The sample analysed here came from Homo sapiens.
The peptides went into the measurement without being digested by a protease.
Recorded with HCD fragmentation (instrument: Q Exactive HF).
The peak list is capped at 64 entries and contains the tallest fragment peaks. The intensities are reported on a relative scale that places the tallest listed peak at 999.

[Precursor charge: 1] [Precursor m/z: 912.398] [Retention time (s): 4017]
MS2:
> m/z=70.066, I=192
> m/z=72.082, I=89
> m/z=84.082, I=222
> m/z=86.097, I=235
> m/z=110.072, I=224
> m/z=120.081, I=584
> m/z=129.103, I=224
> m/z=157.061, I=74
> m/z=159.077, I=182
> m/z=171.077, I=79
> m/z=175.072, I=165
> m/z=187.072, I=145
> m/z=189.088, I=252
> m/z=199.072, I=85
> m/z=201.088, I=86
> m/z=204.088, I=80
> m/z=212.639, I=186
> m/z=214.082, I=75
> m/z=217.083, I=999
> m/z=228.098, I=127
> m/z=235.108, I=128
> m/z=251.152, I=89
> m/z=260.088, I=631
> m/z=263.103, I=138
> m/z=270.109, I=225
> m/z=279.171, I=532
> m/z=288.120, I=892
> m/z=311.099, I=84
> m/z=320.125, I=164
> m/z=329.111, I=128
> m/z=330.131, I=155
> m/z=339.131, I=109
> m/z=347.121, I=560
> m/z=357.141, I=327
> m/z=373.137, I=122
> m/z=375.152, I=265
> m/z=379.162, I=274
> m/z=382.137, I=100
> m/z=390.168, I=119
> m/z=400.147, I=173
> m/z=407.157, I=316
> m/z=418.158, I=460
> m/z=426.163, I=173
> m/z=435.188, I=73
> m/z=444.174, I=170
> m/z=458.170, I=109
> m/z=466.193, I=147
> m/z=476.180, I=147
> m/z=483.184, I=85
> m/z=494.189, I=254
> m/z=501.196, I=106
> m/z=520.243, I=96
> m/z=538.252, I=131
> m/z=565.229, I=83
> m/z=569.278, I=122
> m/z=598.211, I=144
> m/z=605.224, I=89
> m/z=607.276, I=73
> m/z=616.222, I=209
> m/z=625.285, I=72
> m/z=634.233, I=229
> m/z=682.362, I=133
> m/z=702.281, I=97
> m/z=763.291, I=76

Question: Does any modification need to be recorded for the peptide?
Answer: No, there is none to report.

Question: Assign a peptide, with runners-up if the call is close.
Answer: SEASSGDFL
ID confidence: firm, 99%
Also possible: n/a

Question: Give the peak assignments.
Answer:
86.097  immonium L/I
120.081  immonium F
157.061  SS-18 internal
159.077  AS internal
175.072  SS internal
189.088  a2
201.088  EA internal
217.083  b2
235.108  DF-28 internal
260.088  SGD internal
263.103  DF internal
279.171  y2
288.120  b3
320.125  GDF internal
347.121  SSGD internal
357.141  b4-18
375.152  b4
407.157  SGDF internal
444.174  b5-18
501.196  b6-18
520.243  y5-18
538.252  y5
607.276  y6-18
616.222  b7-18
625.285  y6
634.233  b7
763.291  b8-18

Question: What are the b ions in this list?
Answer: b2, b3, b4 and b7.

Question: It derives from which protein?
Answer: Jupiter microtubule associated homolog 1 (JPT1, Q9UK76), residues 88 to 96.

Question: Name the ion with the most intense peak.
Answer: m/z 217.083 represents b2, namely the first 2 residues (SE), charge 1+.

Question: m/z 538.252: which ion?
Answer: m/z 538.252 is assigned as y5, that is, the last 5 residues (SGDFL), charge 1+.